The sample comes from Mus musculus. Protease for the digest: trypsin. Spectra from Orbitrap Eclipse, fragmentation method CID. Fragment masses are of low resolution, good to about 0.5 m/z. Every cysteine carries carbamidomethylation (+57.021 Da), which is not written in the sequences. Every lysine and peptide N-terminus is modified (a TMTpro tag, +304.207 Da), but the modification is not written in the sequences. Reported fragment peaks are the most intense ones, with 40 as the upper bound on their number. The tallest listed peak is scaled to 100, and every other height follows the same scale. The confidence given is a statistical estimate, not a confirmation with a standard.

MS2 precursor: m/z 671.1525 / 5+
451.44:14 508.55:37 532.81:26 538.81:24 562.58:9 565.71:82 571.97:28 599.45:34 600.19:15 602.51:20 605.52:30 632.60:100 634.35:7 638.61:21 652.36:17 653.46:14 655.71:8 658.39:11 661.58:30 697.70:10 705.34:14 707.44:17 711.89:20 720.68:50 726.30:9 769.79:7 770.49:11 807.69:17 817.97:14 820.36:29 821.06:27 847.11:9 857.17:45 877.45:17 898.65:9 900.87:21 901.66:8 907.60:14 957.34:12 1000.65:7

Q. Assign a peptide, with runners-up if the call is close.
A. TNHIGHTGYLNTVTVSPDGSLCASGGK, probability 0.99

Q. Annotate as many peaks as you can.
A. 451.44: y1; 508.55: y2; 565.71: y3; 571.97: b13+++; 652.36: y4; 720.68: y12++; 769.79: y13++; 807.69: b12++; 857.17: b13++; 877.45: b22+++; 907.60: b14++; 957.34: b15++; 1000.65: b16++

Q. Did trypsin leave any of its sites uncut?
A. The peptide contains none.